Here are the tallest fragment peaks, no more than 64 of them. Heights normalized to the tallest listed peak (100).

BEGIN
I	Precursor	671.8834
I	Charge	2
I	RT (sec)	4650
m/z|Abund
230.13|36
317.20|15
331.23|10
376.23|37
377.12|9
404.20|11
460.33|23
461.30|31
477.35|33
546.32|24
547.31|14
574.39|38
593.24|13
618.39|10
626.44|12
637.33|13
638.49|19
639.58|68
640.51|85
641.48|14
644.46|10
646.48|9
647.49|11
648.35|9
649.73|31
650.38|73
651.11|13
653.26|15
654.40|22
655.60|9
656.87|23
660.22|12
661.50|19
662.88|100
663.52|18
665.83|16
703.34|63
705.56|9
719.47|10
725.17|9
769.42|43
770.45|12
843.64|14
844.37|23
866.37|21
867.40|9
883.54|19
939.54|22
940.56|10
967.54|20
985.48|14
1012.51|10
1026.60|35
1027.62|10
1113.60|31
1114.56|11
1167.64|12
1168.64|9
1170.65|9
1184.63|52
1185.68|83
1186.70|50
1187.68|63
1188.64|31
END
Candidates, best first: {"[+229.1629]-SSGIEYTK[+229.1629]": "99%"}
Mods: a TMT 6/10/11-plex tag on the N-terminus and a TMT 6/10/11-plex tag on K8; Monoisotopic mass: 1341.7546 Da; Matched intensity: 41%; Bonds covered: 7 of 7
Peak identities: 662.88 [parent-H2O^2+], 640.51 [y3], 703.34 [b5], 769.42 [y4], 574.39 [b4], 376.23 [a2 or y1], 1026.60 [y7], 477.35 [y2], 461.30 [b3], 546.32 [a4], 460.33 [y2-NH3], 939.54 [y6], 866.37 [b6], 967.54 [b7], 317.20 [b1], 641.48 [y3 isotope], 770.45 [y4 isotope], 404.20 [b2], 1027.62 [y7 isotope], 940.56 [y6 isotope], 867.40 [b6 isotope]

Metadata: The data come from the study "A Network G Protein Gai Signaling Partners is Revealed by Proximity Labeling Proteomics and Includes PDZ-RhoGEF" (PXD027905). The sample was taken from Homo sapiens. Proteolytic enzyme: trypsin. The instrument was Orbitrap Fusion, and the fragmentation method was CID. MS2 resolution: low (0.5 m/z tolerance).